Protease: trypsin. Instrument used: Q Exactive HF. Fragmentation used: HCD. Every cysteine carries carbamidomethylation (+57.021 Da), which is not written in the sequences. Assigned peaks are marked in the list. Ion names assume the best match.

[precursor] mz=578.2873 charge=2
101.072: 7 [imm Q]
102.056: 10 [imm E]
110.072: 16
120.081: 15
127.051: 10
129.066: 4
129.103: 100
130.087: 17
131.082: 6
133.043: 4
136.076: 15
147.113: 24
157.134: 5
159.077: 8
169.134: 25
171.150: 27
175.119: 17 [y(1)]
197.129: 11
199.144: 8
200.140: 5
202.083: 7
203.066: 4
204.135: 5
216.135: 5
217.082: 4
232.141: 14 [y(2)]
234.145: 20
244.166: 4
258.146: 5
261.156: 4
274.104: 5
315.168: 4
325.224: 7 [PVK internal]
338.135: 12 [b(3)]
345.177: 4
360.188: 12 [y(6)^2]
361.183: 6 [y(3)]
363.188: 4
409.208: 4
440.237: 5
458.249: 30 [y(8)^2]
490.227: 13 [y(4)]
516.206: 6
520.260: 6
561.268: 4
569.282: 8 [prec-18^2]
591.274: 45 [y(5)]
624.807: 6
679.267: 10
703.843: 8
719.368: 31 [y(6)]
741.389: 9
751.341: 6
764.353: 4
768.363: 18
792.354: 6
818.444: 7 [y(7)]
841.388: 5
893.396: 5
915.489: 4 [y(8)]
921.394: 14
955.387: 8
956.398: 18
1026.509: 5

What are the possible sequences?
[Gln->pyro-Glu]-QEPVKTEEGR - 0.99

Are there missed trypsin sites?
Total missed: 1 (after K5).